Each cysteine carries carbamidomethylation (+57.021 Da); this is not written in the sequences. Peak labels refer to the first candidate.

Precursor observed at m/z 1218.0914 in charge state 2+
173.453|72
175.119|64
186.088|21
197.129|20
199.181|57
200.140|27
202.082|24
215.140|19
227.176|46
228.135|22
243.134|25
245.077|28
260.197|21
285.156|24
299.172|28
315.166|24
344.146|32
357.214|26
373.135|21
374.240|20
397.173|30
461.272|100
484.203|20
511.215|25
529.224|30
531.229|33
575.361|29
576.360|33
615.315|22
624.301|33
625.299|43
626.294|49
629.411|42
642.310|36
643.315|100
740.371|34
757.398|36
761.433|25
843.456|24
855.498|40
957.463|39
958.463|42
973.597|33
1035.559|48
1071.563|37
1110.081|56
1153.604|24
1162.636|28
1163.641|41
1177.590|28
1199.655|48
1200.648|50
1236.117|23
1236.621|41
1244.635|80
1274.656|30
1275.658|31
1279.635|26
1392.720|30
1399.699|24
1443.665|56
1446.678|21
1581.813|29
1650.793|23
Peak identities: {"a2+": 199.181, "b2+": 227.176, "y5+": 629.411, "y8+": 1035.559, "y10+": 1279.635, "y11+": 1392.720, "y13+": 1650.793}
Suggested sequence: ILEENWEELEDYQDRNIVK (confidence 0.90)
Mods: none | Elemental formula: C107H163N27O38 | Calculated mass: 2434.1652 Da | Precursor error: +1.2 ppm | Matched intensity: 12% | Neutral mass: 2434.168 Da | Stretches of unproven order: E3-W6, E10-D11, Y12-D14, R15-K19

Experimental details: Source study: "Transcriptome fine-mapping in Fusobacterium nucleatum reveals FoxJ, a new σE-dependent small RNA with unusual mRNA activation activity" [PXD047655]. The sample was obtained from Fusobacterium nucleatum subsp. nucleatum ATCC 23726. Sample conditions: strain: ATCC 23726; material: cells; genome: NZ_CP028109.1. Proteins were cut into peptides with trypsin. Instrument: Orbitrap Fusion, HCD.